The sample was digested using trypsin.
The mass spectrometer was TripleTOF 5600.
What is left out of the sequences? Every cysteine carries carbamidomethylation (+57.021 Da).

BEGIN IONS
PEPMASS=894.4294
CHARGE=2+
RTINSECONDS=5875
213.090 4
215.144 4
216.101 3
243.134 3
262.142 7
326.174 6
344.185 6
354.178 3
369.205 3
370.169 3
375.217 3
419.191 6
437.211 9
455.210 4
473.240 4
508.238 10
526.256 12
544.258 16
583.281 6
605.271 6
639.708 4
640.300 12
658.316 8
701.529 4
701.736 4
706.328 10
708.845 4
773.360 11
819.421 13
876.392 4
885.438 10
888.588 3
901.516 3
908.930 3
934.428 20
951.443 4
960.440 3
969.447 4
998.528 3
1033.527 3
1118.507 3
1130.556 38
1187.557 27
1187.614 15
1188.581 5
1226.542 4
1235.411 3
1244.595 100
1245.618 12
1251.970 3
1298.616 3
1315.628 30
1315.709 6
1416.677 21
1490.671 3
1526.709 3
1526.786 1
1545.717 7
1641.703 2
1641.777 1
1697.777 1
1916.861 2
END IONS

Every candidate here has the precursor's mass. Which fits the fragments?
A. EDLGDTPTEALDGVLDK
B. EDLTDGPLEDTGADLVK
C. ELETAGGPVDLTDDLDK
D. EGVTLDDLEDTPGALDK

C, peptide ELETAGGPVDLTDDLDK. The matched b and y ions number 4 for A, 1 for B, 21 for C and 4 for D.

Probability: 0.99
Fragment assignments: 262.142 -> y2, 375.217 -> y3, 605.271 -> y5, 706.328 -> y6, 819.421 -> y7, 934.428 -> y8, 1130.556 -> y10, 1187.557 -> y11, 1244.595 -> y12, 1315.628 -> y13, 1416.677 -> y14, 708.845 -> y14++, 1545.717 -> y15, 773.360 -> y15++, 243.134 -> b2, 544.258 -> b5, 658.316 -> b7, 969.447 -> b10, 1298.616 -> b13, 1526.709 -> b15, 1641.777 -> b16, 508.238 -> y9-H2O++, 455.210 -> b4-H2O, 526.256 -> b5-H2O, 583.281 -> b6-H2O, 640.300 -> b7-H2O, 951.443 -> b10-H2O, 344.185 -> a3, 885.438 -> precursor-H2O++